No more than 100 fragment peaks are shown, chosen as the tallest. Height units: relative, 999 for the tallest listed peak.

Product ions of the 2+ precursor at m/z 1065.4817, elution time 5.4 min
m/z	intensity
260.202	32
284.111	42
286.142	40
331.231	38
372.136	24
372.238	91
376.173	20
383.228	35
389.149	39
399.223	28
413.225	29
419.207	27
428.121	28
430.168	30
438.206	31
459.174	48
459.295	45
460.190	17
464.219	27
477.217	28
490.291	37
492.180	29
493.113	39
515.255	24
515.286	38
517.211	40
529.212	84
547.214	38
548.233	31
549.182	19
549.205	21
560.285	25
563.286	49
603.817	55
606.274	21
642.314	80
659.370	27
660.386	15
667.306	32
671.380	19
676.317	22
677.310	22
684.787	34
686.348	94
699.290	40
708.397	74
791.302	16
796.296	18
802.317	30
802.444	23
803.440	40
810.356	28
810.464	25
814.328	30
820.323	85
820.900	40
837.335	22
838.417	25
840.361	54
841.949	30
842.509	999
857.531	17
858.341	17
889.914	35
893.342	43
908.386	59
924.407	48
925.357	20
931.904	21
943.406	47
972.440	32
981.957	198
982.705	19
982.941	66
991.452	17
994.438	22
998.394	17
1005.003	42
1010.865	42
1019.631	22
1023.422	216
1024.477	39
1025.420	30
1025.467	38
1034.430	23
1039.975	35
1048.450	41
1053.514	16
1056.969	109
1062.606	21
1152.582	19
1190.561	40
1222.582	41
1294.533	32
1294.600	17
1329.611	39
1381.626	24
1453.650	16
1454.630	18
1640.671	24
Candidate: ADVIYDC[+57.0215]AGNNTTM[+15.9949]EQAIK
ID confidence: probable, 90%
Modified residues: carbamidomethylation on C7 and oxidation on M14 | Molecular formula: C87H140N24O34S2 | Monoisotopic mass: 2128.9405 Da | Mass error: +3.9 ppm | Share of listed intensity explained: 11% | Bonds covered: 10 of 18 | Protein match: Alcohol dehydrogenase GroES domain protein (Cthe_0388, A3DCE7) | Position in protein: 230-248 | Organism: Acetivibrio thermocellus | Observed mass: 2128.949 Da
Identified fragments:
1056.97 → prec-NH3 2+
908.39 → b8
459.30 → y4
1222.58 → y11
286.14 → b3
331.23 → y3
972.44 → y17 2+
260.20 → y2
1294.53 → b12
399.22 → b4
677.31 → b6
837.34 → b7
1453.65 → y13

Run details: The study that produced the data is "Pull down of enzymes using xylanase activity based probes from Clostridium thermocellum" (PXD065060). The sample was prepared from Acetivibrio thermocellus DSM 2360. The protease here was trypsin. Spectra from timsTOF HT.